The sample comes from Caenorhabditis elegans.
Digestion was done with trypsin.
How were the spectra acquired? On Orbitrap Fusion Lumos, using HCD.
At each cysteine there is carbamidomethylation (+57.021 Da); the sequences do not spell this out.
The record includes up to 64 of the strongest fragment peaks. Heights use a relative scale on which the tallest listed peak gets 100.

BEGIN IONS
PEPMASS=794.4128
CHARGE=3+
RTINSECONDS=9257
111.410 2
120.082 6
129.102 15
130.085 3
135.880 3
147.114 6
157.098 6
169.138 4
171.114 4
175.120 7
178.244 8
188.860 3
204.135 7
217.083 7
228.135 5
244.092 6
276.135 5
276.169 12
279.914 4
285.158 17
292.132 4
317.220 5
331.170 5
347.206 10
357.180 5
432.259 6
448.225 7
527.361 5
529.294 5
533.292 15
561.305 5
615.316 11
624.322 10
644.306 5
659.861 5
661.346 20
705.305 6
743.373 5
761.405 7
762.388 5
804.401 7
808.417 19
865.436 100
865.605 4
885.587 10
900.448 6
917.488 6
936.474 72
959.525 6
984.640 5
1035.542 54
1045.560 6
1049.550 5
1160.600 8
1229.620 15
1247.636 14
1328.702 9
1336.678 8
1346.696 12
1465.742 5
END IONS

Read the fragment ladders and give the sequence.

The precursor, m/z 794.4128 with charge state 3+, has neutral mass 2380.217 Da.

y series, read from the C-terminus, beginning at water plus a proton (19.018):
y1 175.120: +156.102 = R
y2 276.169: +101.049 = T
y3 347.206: +71.037 = A
y4 533.292: +186.086 = W
y5 661.346: +128.054 = Q
y6 808.417: +147.071 = F
y7 865.436: +57.019 = G
y8 936.474: +71.038 = A
y9 1035.542: +99.068 = V
y? 1336.678: +301.136 = an open gap
Between the last y ion and the whole peptide (MH+): 1044.55 = an open gap

b series | from N-terminus | start H+ (1.007):
b? 157.098: +156.091 = a gap that could be R, or G + V
b? 285.158: +128.060 = Q
b? 448.225: +163.067 = Y
b? 561.305: +113.080 = L/I
b? 804.401: +243.096 = a gap that could be D + Q, or E + N, or G + W
b? 917.488: +113.087 = L/I
b? 1160.600: +243.112 = a gap that could be D + K, or G + W
b? 1247.636: +87.036 = S
b? 1346.696: +99.060 = V

From b 917.488, y 1336.678 and the neutral mass: 128.07 = K
From b 1160.600, y 1336.678 and the neutral mass: 115.05 = D

These singly charged ions give only part of the sequence: <156.091>QYL<243.096>LKDSVVAGFQWATR. Any L could be I.

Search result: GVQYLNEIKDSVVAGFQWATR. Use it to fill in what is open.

156.091 = GV (calculated 156.090)
243.096 = NE (calculated 243.086)
The whole peptide comes to 2380.218 Da, against 2380.217 measured.

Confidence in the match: 0.99
Peak labels:
| m/z | ion |
|---|---|
| 175.12 | y1 |
| 276.17 | y2 |
| 347.21 | y3 |
| 533.29 | y4 |
| 661.35 | y5 |
| 808.42 | y6 |
| 865.44 | y7 |
| 936.47 | y8 |
| 1035.54 | y9 |
| 1336.68 | y12 |
| 157.10 | b2 |
| 285.16 | b3 |
| 448.23 | b4 |
| 561.31 | b5 |
| 804.40 | b7 |
| 917.49 | b8 |
| 1160.60 | b10 |
| 1247.64 | b11 |
| 624.32 | b11²⁺ |
| 1346.70 | b12 |
| 900.45 | b8-NH3 |
| 1229.62 | b11-H2O |
| 615.32 | b11-H2O²⁺ |
| 1328.70 | b12-H2O |
| 129.10 | a2 |
| 171.11 | int. VA |
| 228.14 | int. VQ |
| 276.14 | int. FQ |
| 292.13 | int. QY |
| 357.18 | int. LNE |
| 120.08 | F immonium |